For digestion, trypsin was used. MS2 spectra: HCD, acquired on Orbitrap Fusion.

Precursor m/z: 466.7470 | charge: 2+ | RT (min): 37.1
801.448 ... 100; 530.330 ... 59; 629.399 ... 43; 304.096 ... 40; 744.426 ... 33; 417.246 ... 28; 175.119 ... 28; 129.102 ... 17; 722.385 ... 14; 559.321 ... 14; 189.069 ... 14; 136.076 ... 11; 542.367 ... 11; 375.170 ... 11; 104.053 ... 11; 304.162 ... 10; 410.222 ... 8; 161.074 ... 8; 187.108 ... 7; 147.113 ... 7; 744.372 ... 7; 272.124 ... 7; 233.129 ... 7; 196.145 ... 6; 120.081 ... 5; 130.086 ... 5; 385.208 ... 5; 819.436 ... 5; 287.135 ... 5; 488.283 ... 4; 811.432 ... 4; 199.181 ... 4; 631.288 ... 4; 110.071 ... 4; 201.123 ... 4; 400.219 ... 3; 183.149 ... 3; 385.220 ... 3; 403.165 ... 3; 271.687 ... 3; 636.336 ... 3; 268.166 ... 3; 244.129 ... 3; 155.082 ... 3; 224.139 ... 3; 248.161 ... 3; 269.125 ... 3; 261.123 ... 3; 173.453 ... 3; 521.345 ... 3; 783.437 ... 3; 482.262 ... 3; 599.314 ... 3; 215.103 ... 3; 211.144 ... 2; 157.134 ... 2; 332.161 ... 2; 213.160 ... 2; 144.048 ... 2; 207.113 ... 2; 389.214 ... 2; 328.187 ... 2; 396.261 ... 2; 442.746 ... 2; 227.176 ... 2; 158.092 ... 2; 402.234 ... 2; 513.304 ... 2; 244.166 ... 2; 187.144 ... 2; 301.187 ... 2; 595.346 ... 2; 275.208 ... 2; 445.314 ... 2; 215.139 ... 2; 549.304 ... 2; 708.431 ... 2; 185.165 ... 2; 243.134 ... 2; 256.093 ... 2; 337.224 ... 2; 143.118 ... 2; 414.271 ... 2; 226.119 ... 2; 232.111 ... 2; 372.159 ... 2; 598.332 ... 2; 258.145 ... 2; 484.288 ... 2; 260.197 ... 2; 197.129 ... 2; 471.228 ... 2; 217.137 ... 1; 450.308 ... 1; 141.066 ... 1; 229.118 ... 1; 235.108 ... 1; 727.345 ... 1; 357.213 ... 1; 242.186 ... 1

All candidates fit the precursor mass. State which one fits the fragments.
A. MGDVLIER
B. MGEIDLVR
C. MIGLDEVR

MGDVLIER, candidate A. Matching the b and y ions to the spectrum gives 10 for A, 4 for B and 2 for C.

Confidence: almost certain
Assigned peaks:
- 175.119: y1
- 304.162: y2
- 417.246: y3
- 530.330: y4
- 629.399: y5
- 744.426: y6
- 801.448: y7
- 189.069: b2
- 304.096: b3
- 403.165: b4
- 158.092: y1-NH3
- 287.135: y2-NH3
- 400.219: y3-NH3
- 513.304: y4-NH3
- 783.437: y7-H2O
- 161.074: a2
- 375.170: a4
- 185.165: int(VL-CO)
- 187.108: int(DV-CO)
- 199.181: int(LI-CO)
- 213.160: int(VL)
- 215.103: int(DV)
- 215.139: int(IE-CO)
- 227.176: int(LI)
- 243.134: int(IE)
- 272.124: int(GDV)
- 328.187: int(DVL)
- 385.208: int(GDVL)
- 104.053: immonium M